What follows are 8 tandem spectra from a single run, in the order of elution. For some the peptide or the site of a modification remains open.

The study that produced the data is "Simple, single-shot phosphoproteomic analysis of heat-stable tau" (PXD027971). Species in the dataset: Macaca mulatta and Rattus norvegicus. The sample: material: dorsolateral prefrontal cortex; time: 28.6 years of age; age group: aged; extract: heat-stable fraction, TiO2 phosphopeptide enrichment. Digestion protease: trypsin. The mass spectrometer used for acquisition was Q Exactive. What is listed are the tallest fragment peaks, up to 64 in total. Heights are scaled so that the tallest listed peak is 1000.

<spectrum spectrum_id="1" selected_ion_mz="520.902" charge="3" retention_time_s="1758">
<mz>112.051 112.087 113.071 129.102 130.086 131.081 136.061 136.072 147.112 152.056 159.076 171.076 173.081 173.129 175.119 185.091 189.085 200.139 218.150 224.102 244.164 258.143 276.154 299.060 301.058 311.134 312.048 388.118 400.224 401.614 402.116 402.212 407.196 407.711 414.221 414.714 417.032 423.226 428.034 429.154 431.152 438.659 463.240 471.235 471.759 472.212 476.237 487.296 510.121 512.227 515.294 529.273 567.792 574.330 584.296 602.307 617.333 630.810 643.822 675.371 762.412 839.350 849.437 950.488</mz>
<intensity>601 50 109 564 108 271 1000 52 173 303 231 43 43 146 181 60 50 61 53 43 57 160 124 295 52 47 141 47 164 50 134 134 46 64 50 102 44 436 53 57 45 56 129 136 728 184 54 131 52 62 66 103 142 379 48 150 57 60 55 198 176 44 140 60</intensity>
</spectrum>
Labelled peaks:
y1 147.112
y2 244.164
y4 487.296
y5 574.330
y6 675.371
y7 762.412
y8 849.437
y9 950.488
y11++ 567.792
b2 159.076
y1-H2O 129.102
y1-NH3 130.086
y12-H3PO4++ 602.307
a2 131.081
immonium R-NH3 112.087
Ranked matches: {"ASTS[+79.9663]PSTSSTSSRPK": "good"}
Modified residues: phosphorylation on S4

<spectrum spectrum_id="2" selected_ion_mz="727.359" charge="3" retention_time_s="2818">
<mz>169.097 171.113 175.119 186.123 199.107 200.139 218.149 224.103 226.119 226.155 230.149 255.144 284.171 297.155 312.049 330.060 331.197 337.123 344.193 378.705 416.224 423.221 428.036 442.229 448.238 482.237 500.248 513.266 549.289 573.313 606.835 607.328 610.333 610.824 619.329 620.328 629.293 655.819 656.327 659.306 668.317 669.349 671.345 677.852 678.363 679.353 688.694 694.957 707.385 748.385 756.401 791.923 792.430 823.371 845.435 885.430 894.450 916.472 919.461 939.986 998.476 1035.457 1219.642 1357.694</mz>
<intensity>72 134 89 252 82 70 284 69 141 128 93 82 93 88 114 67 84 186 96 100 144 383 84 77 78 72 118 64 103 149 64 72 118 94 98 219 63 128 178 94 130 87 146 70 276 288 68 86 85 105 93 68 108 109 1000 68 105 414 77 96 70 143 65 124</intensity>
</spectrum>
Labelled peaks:
y2 218.149
y4 448.238
y5 549.289
y6 620.328
y7 748.385
y8 845.435
y8++ 423.221
y9 916.472
y11++ 573.313
y13 1357.694
y13++ 679.353
y15++ 791.923
b2 186.123
b4 344.193
b8 823.371
b10 1035.457
b13++ 668.317
y2-H2O 200.139
b2-NH3 169.097
b3-H2O 255.144
b6-H3PO4 500.248
b13-H3PO4++ 619.329
b13-H2O++ 659.306
int PQ 226.119
int PK 226.155
int TK 230.149
int APQ 297.155
int KPDT 442.229
int PDTKA 513.266
y15++ iso1 792.430
Ranked matches: {"GKSASS[+79.9663]PKPDTKAPQATTEAK": "fair", "GKSAS[+79.9663]SPKPDTKAPQATTEAK": "speculative"}
The peaks do not settle the modification site.

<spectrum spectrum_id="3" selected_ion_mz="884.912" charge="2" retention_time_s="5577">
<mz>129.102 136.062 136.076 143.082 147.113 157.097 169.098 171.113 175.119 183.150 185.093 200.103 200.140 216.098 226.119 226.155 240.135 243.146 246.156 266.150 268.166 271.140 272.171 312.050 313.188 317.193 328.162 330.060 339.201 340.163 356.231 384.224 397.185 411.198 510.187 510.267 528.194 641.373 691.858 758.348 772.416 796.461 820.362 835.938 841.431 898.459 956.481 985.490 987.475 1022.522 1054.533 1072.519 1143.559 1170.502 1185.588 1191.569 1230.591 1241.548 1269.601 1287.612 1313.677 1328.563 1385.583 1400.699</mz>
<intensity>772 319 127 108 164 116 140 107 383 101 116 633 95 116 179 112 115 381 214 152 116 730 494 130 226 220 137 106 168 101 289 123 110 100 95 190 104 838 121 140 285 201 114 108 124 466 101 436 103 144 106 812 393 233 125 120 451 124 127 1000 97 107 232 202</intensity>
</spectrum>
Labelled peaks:
y1 175.119
y2 246.156
y3 317.193
y6 641.373
y7 772.416
y11 1170.502
y13 1328.563
y14 1385.583
b2 143.082
b3 200.103
b4 271.140
b5 384.224
y8-H3PO4 841.431
y9-H3PO4 898.459
y10-H3PO4 985.490
y11-H3PO4 1072.519
y12-H3PO4 1143.559
y13-H3PO4 1230.591
y14-H3PO4 1287.612
y15-H3PO4 1400.699
b7-H2O 510.267
a4 243.146
a5 356.231
int LG 171.113
int GSA 216.098
int AGAL 313.188
Ranked matches: {"AAGALGSASSGS[+79.9663]MPNLAAR": "good"}
Modified residues: phosphorylation on S12

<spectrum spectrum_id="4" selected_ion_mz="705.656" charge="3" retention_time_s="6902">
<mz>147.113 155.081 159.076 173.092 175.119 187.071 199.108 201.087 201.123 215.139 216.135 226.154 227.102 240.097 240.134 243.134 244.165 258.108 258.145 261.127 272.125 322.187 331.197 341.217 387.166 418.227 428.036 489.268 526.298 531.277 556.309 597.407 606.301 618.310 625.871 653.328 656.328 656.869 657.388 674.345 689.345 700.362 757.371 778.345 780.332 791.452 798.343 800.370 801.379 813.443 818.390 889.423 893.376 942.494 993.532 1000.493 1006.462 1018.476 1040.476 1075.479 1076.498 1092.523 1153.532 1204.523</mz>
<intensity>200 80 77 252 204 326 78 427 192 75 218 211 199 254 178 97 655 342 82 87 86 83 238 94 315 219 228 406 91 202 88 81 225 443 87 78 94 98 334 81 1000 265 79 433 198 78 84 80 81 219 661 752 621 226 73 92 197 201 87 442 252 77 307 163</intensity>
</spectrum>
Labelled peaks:
y1 147.113
y2 244.165
y3 331.197
y4 418.227
y5 489.268
y6 618.310
y7 689.345
y8 818.390
y9 889.423
y10 1018.476
y11 1075.479
y12 1204.523
b8 798.343
b10 1040.476
y2-H2O 226.154
y8-H2O 800.370
b6-H3PO4 556.309
b8-H3PO4 700.362
b8-H2O 780.332
b9-H3PO4 813.443
b10-H3PO4 942.494
int AS 159.076
int EA-CO 173.092
int EG 187.071
int EA 201.087
int SL 201.123
int LE-CO 215.139
int SK 216.135
int GEA-H2O 240.097
int SLG-H2O 240.134
int LE 243.134
int GEA 258.108
int SLG 258.145
int AEA 272.125
y8-H2O iso1 801.379
Ranked matches: {"S[+79.9663]SKASLGSLEGEAEAEASSPK": "tentative", "SSKAS[+79.9663]LGSLEGEAEAEASSPK": "speculative", "SS[+79.9663]KASLGSLEGEAEAEASSPK": "speculative"}
The peaks do not settle the modification site.

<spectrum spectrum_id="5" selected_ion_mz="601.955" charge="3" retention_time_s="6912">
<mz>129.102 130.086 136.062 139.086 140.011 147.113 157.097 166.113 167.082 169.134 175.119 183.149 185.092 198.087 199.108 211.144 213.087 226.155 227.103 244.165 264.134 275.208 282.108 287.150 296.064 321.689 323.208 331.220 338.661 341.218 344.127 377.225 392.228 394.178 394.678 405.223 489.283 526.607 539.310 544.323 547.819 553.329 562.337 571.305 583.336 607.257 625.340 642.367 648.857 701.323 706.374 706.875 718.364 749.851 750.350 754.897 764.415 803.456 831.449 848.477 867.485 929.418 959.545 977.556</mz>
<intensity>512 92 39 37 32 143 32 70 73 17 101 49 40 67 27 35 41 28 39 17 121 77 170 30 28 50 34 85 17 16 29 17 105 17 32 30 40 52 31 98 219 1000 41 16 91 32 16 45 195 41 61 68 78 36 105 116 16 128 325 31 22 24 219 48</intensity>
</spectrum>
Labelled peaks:
y1 175.119
y2 331.220
y2++ 166.113
y5 642.367
y5++ 321.689
y9++ 547.819
y10++ 583.336
y11++ 648.857
y12++ 706.374
y13++ 754.897
b3 296.064
y5-NH3 625.340
y9-NH3++ 539.310
b3-H3PO4 198.087
int PDM 344.127
y12++ iso1 706.875
Ranked matches: {"GAS[+79.9663]PDMAPILEPVDRR": "firm"}
Modified residues: phosphorylation on S3

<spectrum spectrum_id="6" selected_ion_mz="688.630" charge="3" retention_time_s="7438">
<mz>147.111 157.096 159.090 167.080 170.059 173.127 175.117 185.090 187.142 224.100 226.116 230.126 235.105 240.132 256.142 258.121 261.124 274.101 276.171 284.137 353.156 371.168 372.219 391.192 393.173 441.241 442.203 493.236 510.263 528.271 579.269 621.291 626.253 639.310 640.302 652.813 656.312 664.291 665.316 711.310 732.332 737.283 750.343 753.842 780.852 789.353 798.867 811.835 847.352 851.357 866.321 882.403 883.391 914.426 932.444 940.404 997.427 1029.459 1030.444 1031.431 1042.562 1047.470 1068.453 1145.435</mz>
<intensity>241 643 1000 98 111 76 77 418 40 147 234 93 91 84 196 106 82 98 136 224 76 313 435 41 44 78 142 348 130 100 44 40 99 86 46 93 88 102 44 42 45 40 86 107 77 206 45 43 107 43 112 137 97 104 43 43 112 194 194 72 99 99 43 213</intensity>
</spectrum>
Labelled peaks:
y1 147.111
y3 372.219
y5 626.253
y9 1145.435
y13++ 811.835
y14++ 847.352
y15++ 940.404
b2 185.090
b3 371.168
b4 442.203
y4-H3PO4 441.241
y5-H3PO4 528.271
y6-H2O 737.283
y7-NH3 866.321
y8-H3PO4 932.444
y9-H3PO4 1047.470
b2-H2O 167.080
b3-H2O 353.156
b12-NH3++ 711.310
a2 157.096
int PQ 226.116
int WA-CO 230.126
int PW-CO 256.142
int WA 258.121
int ASD 274.101
int FK 276.171
int PW 284.137
int DFK 391.192
immonium W 159.090
Ranked matches: {"SPWASDFKDFQESS[+79.9663]PQK": "good", "SPWASDFKDFQES[+79.9663]SPQK": "speculative"}
The peaks do not settle the modification site.
Modified residues: phosphorylation on S14

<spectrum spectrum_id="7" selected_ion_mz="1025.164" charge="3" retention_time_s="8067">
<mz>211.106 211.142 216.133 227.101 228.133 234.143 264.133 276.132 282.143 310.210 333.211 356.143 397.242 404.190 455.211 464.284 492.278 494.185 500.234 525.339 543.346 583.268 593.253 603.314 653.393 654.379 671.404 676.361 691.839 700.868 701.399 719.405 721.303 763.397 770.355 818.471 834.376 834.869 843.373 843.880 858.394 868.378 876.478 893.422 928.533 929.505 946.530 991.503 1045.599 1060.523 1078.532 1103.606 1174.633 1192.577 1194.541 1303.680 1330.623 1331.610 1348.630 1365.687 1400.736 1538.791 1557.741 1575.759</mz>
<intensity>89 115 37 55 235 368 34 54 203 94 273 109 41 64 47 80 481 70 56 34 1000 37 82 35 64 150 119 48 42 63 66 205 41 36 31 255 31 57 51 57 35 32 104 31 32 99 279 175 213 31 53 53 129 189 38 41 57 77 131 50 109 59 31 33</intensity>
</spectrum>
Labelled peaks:
y2 234.143
y3 333.211
y5 543.346
y6 671.404
y7 818.471
y8 946.530
y9 1045.599
y10 1174.633
y11 1303.680
y12 1400.736
y12++ 700.868
b2 228.133
b7 719.405
b11 1103.606
y2-H2O 216.133
y5-H2O 525.339
y6-H2O 653.393
y6-NH3 654.379
y8-NH3 929.505
b2-NH3 211.106
b7-H2O 701.399
b16-H3PO4 1575.759
int PL 211.142
int PE 227.101
int PPS-H2O 264.133
int QF 276.132
int PPS 282.143
int PIV 310.210
int PEE 356.143
int PIVS 397.242
int QFQ 404.190
int PEEV 455.211
int PPSPL 492.278
int PSSID 500.234
int PEEVQ 583.268
Ranked matches: {"VQPPSPLPSSIDSNSS[+79.9663]PEEVQFQPIVSK": "tentative", "VQPPSPLPSSIDSNS[+79.9663]SPEEVQFQPIVSK": "speculative", "VQPPSPLPSSIDS[+79.9663]NSSPEEVQFQPIVSK": "speculative"}
The peaks do not settle the modification site.

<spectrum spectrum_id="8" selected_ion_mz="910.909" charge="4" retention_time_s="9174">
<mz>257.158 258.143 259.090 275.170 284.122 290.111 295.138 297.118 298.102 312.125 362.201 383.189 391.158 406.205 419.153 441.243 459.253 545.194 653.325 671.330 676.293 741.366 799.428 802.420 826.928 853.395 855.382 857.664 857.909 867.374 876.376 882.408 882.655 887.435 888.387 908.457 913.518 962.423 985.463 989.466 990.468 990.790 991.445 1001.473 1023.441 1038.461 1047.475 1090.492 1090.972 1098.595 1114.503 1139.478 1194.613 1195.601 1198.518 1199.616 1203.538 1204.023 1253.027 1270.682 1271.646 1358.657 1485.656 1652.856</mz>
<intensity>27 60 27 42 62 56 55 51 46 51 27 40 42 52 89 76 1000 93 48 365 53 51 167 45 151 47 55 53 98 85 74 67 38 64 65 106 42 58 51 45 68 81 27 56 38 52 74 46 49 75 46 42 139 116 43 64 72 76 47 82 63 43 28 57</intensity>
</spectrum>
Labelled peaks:
y2 275.170
y3 362.201
y4 459.253
y6 671.330
y7 799.428
y9 1098.595
y10 1199.616
y11 1270.682
y15 1652.856
y15++ 826.928
y16++ 908.457
b25++ 1485.656
b25+++ 990.790
y2-H2O 257.158
y2-NH3 258.143
y4-H2O 441.243
y6-H2O 653.325
b3-H2O 297.118
b3-NH3 298.102
int EE 259.090
int PDA 284.122
int PDAV 383.189
int YNK 406.205
Ranked matches: {"QADS[+79.9663]GSS[+79.9663]EEKQLYNKYPDAVATWLKPDPSQK": "speculative", "QADSGS[+79.9663]S[+79.9663]EEKQLYNKYPDAVATWLKPDPSQK": "speculative", "QADS[+79.9663]GS[+79.9663]SEEKQLYNKYPDAVATWLKPDPSQK": "speculative", "QADSGS[+79.9663]SEEKQLY[+79.9663]NKYPDAVATWLKPDPSQK": "speculative"}
The peaks do not settle the modification site.